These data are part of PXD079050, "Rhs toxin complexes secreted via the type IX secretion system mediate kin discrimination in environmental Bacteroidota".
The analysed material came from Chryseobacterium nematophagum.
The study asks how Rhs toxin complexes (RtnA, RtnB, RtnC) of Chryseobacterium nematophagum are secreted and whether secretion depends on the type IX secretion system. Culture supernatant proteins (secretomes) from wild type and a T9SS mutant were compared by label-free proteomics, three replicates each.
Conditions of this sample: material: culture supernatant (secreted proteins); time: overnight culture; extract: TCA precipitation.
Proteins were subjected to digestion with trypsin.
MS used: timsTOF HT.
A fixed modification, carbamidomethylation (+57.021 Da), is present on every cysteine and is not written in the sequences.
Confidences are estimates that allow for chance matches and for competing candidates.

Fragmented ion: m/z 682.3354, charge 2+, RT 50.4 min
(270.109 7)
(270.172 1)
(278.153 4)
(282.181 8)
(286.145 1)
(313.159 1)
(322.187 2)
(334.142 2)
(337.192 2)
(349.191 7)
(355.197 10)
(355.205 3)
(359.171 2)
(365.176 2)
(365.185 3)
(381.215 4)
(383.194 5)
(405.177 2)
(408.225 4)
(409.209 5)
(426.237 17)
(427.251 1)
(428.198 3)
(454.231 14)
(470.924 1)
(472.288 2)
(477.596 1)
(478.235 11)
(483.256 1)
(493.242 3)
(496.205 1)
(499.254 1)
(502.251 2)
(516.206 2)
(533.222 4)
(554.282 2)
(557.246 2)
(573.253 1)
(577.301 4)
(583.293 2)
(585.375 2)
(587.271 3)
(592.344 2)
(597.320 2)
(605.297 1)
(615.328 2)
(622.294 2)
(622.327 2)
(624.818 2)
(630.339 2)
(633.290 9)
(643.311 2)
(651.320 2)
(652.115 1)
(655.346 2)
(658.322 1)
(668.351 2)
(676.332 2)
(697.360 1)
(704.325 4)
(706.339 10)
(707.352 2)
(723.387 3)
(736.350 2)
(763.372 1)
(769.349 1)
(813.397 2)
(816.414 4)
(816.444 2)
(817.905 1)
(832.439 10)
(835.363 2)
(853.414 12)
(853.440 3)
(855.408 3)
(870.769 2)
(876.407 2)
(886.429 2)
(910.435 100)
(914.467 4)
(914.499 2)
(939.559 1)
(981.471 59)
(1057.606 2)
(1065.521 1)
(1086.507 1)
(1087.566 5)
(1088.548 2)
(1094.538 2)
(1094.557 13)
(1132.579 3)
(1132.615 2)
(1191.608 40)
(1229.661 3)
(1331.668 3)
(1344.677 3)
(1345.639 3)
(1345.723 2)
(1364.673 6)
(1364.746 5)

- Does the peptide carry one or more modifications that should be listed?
  Yes, the following: deamidation on N1.

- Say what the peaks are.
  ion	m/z
y2 +MK	278.153
y3 +A	349.191
y4 +E	478.235
y5 +V	577.301
y6 +E	706.339
y7 +F	853.414
y8 +G	910.435
y9 +A	981.471
y10 +L	1094.557
y11 +P	1191.608
y12 2+ +G	624.818
b3 +N(+0.98)GP	270.109
b4 +L	383.194
b5 +A	454.231
b7 +GF	658.322
b9 +EV	886.429
b11 +EA	1086.507
b4-H2O	365.185
b6-H2O	493.242
b8-H2O	769.349
a4	355.197
a5	426.237
internal-PLA	282.181
internal-GFE	334.142
internal-AGFE	405.177

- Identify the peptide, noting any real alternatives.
  N(+0.98)GPLAGFEVEAMK (prob. 0.99)

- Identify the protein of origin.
  Elongation factor G (fusA, A0A3M7LG00), residues 564 to 576.